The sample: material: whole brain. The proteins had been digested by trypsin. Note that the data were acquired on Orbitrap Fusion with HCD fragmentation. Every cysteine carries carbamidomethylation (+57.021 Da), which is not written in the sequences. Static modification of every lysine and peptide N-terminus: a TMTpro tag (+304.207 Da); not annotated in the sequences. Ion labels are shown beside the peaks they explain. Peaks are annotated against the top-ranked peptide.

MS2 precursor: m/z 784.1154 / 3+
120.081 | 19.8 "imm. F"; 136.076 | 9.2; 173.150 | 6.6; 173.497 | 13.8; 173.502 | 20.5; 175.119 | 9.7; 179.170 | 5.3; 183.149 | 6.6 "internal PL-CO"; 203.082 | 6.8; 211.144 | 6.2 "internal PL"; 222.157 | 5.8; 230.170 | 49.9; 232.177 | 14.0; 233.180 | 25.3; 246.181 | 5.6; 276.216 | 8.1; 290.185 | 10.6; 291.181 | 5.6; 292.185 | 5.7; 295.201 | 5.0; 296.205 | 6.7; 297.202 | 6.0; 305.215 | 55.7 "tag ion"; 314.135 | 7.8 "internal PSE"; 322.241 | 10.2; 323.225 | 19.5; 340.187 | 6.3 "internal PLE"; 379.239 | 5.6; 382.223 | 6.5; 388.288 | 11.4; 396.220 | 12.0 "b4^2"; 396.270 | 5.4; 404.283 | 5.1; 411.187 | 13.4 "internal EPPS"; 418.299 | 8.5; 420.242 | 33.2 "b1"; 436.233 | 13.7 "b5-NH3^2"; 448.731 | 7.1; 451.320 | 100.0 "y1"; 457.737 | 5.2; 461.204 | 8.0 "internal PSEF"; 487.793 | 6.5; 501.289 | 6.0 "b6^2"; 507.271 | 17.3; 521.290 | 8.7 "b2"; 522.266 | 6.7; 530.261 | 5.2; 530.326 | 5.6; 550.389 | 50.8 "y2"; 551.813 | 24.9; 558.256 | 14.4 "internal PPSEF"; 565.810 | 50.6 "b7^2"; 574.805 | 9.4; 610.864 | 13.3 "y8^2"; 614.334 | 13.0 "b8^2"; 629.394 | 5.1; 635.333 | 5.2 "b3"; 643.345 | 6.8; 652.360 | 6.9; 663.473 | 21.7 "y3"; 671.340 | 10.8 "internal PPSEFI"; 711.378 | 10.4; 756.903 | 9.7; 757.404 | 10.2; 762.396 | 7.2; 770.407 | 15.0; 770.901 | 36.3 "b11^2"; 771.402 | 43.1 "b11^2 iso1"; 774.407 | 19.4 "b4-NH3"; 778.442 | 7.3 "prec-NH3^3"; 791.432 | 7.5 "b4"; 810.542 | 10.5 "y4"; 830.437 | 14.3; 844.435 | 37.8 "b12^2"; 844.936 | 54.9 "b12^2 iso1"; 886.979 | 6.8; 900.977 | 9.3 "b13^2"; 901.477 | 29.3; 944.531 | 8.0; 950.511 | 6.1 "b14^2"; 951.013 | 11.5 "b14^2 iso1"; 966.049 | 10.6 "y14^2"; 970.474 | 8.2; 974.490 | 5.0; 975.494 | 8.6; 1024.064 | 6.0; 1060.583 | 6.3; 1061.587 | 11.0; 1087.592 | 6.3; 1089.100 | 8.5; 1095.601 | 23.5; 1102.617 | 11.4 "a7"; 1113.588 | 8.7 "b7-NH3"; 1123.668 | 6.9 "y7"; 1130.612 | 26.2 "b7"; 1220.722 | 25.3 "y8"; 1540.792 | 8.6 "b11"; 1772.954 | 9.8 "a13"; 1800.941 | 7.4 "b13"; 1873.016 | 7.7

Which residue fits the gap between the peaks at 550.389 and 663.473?
The two peaks differ by 113.084; this matches leucine or isoleucine (L/I), residue mass 113.084.

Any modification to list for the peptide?
No, nothing to report.

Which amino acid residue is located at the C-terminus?
Lysine (K).

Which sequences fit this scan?
DTNRPLEPPSEFIVK
Estimated probability: 0.99
Close rivals: n/a

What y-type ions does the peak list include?
y1, y2, y3, y4, y7, y8 and y14.

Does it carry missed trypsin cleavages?
Missed sites: 0.